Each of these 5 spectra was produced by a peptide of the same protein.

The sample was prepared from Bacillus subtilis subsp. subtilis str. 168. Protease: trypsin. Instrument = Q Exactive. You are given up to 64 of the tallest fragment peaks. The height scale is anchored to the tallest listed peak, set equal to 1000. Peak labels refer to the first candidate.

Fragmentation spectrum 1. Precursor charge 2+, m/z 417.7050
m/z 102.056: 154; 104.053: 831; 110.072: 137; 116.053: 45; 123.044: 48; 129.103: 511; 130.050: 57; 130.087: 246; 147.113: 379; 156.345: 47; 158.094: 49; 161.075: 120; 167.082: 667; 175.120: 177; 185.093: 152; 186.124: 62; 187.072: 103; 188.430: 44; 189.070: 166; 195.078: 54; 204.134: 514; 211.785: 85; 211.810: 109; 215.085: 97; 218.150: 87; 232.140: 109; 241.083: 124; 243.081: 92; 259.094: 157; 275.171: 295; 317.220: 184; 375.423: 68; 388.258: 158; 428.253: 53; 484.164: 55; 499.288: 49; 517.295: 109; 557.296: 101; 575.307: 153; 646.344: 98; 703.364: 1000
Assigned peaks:
147.11 → y1 +K
218.15 → y2 +A
275.17 → y3 +G
388.26 → y4 +L
517.30 → y5 +E
646.34 → y6 +E
703.36 → y7 +G
189.07 → b2 +MG
129.10 → y1-H2O
130.09 → y1-NH3
499.29 → y5-H2O
161.08 → a2
187.07 → internal-GE
241.08 → internal-EE-H2O
259.09 → internal-EE
102.06 → imm E
104.05 → imm M
Ranked matches: {"MGEELGAK": "99%"}

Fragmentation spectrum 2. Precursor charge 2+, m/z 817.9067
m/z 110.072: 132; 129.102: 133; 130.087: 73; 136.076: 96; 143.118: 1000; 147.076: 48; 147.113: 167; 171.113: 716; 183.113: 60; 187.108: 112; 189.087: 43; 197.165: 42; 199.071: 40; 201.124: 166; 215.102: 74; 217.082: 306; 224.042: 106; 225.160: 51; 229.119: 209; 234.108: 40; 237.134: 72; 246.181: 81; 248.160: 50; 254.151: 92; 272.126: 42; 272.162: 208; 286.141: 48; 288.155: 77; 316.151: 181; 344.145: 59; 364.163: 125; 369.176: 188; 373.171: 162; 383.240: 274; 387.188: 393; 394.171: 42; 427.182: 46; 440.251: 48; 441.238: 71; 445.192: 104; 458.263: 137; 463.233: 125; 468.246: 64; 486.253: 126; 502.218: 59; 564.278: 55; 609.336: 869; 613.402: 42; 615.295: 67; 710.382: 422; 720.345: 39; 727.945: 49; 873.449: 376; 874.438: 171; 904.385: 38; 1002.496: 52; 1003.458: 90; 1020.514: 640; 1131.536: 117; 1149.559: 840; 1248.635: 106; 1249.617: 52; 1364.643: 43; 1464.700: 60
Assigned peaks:
147.11 → y1 +K
246.18 → y2 +V
383.24 → y3 +H
609.34 → y5 +PE
710.38 → y6 +T
873.45 → y7 +Y
1020.51 → y8 +F
1149.56 → y9 +E
1248.64 → y10 +V
1464.70 → y12 +TD
171.11 → b2 +GI
272.16 → b3 +T
387.19 → b4 +D
486.25 → b5 +V
615.30 → b6 +E
129.10 → y1-H2O
130.09 → y1-NH3
1002.50 → y8-H2O
1131.54 → y9-H2O
254.15 → b3-H2O
369.18 → b4-H2O
468.25 → b5-H2O
143.12 → a2
458.26 → a5
187.11 → internal-DV-CO
189.09 → internal-TD-CO
199.07 → internal-TD-H2O
201.12 → internal-VE-CO
215.10 → internal-DV
217.08 → internal-TD
229.12 → internal-VE
237.13 → internal-HV
316.15 → internal-TDV
344.15 → internal-DVE
364.16 → internal-PEH
445.19 → internal-TDVE
463.23 → internal-PEHV
110.07 → imm H
136.08 → imm Y
Ranked matches: {"GITDVEFYTPEHVK": "99%"}

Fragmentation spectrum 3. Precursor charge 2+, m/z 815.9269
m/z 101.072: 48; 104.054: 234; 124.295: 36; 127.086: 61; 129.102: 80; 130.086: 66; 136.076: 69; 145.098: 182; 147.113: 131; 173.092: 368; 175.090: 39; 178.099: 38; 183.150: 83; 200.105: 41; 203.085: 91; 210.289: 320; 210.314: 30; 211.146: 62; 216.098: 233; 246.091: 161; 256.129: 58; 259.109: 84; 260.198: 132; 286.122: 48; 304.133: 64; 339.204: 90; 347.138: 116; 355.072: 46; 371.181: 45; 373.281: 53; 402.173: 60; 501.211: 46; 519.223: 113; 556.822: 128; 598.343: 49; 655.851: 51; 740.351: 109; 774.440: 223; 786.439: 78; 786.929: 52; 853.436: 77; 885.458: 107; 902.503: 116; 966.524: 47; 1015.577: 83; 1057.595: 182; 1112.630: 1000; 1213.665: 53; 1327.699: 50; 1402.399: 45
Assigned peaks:
147.11 → y1 +K
260.20 → y2 +I
373.28 → y3 +I
774.44 → y8
902.50 → y9 +Q
1015.58 → y10 +I
1112.63 → y11 +P
556.82 → y11²⁺
1213.67 → y12 +T
1327.70 → y13 +N
173.09 → b2 +TA
304.13 → b3 +M
519.22 → b5 +NT
129.10 → y1-H2O
130.09 → y1-NH3
885.46 → y9-NH3
598.34 → y12-H2O²⁺
655.85 → y13-NH3²⁺
286.12 → b3-H2O
501.21 → b5-H2O
145.10 → a2
175.09 → internal-AM-CO
183.15 → internal-PI-CO
203.09 → internal-AM
211.15 → internal-PI
216.10 → internal-NT
246.09 → internal-MN
339.20 → internal-PIQ
347.14 → internal-MNT
101.07 → imm Q
104.05 → imm M
Ranked matches: {"TAMNTPIQGSAADIIK": "99%"}

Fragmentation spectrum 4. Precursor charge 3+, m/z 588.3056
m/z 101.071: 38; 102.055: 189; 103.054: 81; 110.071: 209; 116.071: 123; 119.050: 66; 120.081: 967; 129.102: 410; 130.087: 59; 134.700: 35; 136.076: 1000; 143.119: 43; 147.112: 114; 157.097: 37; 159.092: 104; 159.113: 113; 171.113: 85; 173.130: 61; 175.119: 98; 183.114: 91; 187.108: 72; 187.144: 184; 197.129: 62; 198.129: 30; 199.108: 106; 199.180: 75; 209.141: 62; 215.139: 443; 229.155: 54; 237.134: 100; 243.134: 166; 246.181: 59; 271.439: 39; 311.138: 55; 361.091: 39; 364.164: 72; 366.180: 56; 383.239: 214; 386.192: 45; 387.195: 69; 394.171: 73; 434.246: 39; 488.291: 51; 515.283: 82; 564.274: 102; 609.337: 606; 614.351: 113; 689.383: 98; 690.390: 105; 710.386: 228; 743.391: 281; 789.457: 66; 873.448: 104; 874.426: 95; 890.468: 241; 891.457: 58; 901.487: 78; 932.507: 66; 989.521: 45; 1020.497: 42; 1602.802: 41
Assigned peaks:
147.11 → y1 +K
246.18 → y2 +V
383.24 → y3 +H
609.34 → y5 +PE
710.39 → y6 +T
873.45 → y7 +Y
515.28 → b5
614.35 → b6 +V
743.39 → b7 +E
890.47 → b8 +F
129.10 → y1-H2O
130.09 → y1-NH3
229.16 → y2-NH3
143.12 → internal-GI-CO
171.11 → internal-GI
187.14 → internal-IT-CO
197.13 → internal-IT-H2O
199.11 → internal-TP
209.14 → internal-HV-CO
215.14 → internal-IT
237.13 → internal-HV
311.14 → internal-FY
364.16 → internal-PEH
366.18 → internal-EHV
102.06 → imm E
110.07 → imm H
120.08 → imm F
136.08 → imm Y
Ranked matches: {"KGITDVEFYTPEHVK": "99%"}

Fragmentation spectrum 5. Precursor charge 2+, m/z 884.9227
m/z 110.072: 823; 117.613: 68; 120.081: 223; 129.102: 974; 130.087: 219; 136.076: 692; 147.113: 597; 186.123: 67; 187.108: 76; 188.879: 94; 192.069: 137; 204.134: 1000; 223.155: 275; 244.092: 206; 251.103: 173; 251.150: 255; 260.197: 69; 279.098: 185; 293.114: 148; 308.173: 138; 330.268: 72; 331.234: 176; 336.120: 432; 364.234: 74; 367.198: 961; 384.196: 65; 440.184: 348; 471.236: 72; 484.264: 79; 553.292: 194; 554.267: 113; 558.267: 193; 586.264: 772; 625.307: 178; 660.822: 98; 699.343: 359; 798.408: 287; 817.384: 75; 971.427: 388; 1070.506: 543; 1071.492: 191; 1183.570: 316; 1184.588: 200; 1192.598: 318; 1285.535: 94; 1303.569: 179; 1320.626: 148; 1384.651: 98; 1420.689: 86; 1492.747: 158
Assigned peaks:
147.11 → y1 +K
204.13 → y2 +G
367.20 → y3 +Y
553.29 → y5 +SV
971.43 → y9
1070.51 → y10 +V
1183.57 → y11 +I
1320.63 → y12 +H
660.82 → y12²⁺
279.10 → b2 +DY
336.12 → b3 +G
586.26 → b5 +LH
699.34 → b6 +I
798.41 → b7 +V
1303.57 → b12
129.10 → y1-H2O
130.09 → y1-NH3
186.12 → y2-H2O
187.11 → y2-NH3
1384.65 → b13-H2O
251.10 → a2
558.27 → a5
223.16 → internal-LH-CO
251.15 → internal-LH
308.17 → internal-GLH
364.23 → internal-LHI
471.24 → internal-YGLH
110.07 → imm H
136.08 → imm Y
Ranked matches: {"DYGLHIVSSDESVYGK": "99%"}

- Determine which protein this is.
  DNA polymerase I (polA, O34996).

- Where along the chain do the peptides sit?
  KGITDVEFYTPEHVK (154-168), GITDVEFYTPEHVK (155-168), DYGLHIVSSDESVYGK (420-435), MGEELGAK (507-514), TAMNTPIQGSAADIIK (794-809).

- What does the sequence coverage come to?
  The sequence coverage is 55 of 880 residues, equal to 6%.